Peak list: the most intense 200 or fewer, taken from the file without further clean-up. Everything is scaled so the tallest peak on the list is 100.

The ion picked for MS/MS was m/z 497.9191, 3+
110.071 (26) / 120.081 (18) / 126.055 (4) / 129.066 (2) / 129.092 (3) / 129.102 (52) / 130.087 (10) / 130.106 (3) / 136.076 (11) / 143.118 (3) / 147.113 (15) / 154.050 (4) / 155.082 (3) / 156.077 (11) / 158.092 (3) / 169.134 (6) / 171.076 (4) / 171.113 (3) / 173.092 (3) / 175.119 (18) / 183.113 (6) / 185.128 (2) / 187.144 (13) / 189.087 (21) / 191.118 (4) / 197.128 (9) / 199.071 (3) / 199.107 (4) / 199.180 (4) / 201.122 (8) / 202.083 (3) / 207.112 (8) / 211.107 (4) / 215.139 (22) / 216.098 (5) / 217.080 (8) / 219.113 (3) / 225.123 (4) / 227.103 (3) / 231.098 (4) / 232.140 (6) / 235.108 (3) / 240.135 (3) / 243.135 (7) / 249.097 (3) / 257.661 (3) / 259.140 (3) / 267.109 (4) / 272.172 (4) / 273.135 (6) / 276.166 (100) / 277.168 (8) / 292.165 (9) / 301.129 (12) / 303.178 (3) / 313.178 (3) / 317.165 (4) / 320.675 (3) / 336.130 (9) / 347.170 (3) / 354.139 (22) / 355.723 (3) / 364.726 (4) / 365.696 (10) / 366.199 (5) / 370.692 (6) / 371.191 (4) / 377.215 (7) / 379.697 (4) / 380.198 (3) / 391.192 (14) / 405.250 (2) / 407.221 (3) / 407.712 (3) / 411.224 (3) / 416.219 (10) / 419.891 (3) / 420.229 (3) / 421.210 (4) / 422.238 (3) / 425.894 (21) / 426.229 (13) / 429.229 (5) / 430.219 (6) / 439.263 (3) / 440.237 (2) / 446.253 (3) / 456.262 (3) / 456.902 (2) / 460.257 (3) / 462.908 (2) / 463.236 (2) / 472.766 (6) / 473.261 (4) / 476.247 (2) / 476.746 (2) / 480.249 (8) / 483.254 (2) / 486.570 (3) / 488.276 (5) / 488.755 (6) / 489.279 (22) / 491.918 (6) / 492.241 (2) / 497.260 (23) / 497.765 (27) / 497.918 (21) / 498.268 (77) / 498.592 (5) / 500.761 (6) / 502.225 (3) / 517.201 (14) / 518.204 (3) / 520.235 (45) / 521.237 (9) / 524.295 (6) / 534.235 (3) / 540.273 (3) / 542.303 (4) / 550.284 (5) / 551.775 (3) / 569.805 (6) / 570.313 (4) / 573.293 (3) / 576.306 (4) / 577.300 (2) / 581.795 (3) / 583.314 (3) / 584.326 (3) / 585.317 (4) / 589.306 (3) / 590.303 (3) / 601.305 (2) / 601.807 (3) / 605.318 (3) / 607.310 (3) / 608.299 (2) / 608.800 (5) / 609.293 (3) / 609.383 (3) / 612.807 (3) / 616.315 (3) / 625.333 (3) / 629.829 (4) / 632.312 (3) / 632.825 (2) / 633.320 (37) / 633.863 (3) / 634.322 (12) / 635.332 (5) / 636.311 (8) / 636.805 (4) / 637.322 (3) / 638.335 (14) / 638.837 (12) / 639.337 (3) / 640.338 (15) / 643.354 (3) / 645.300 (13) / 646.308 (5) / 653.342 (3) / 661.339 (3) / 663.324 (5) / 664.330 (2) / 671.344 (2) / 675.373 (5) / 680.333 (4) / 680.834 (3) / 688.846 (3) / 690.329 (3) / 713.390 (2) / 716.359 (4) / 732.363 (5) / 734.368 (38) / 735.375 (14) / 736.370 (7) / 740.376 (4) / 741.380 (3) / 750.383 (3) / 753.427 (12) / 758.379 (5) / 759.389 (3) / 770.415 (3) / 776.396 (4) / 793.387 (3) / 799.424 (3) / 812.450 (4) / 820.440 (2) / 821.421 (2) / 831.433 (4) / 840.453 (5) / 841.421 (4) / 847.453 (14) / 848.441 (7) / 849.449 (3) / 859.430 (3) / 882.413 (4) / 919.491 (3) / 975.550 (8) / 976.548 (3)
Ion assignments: y(1) at 175.119 | y(2) at 276.166 | y(3) at 391.192 | y(4) at 520.235 | y(5) at 633.320 | y(5)^2 at 317.165 | y(6) at 734.368 | y(7) at 847.453 | y(8) at 975.550 | y(8)^2 at 488.276 | y(9)^2 at 569.805 | y(10)^2 at 638.335 | y(10)^3 at 425.894 | b(2) at 217.080 | b(3) at 354.139 | b(4) at 517.201 | b(5) at 645.300 | b(6) at 758.379 | b(6)^2 at 379.697 | b(7) at 859.430 | b(7)^2 at 430.219 | b(10)^2 at 608.800 | y(1)-NH3 at 158.092 | y(2)-NH3 at 259.140 | y(4)-H2O at 502.225 | y(6)-H2O at 716.359 | y(10)-NH3^2 at 629.829 | b(2)-H2O at 199.071 | b(3)-H2O at 336.130 | b(6)-H2O at 740.376 | b(6)-H2O^2 at 370.692 | b(7)-H2O at 841.421 | b(7)-H2O^2 at 421.210 | a(2) at 189.087 | a(7) at 831.433 | parent-H2O^3 at 491.918 | parent-NH3^3 at 492.241 | parent^3 at 497.918 | IT-CO internal at 187.144 | IT-H2O internal at 197.128 | IT internal at 215.139 | LE-H2O internal at 225.123 | LE internal at 243.135 | EH-H2O internal at 249.097 | EH internal at 267.109 | HY-CO internal at 273.135 | YK internal at 292.165 | HY internal at 301.129 | YKI internal at 405.250 | immonium H at 110.071 | immonium Y at 136.076 | y(2)+i at 277.168 | b(6)-H2O^2+i at 371.191 | b(6)^2+i at 380.198 | y(10)^3+i at 426.229 | b(4)+i at 518.204 | y(4)+i at 521.237 | y(5)+i at 634.322 | y(10)^2+i at 638.837 | y(10)^2+2i at 639.337 | b(5)+i at 646.308 | y(6)+i at 735.375 | b(6)-H2O+i at 741.380 | b(6)+i at 759.389 | y(8)+i at 976.548
Candidate: SEHYKITLEDTR
Certainty: 0.99
PTMs: none | Matched intensity: 50% | Precursor neutral mass: 1490.735 Da

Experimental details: Sample conditions: run type: standard. Fragmentation by HCD. No biological sample was used; the peptides were synthesised.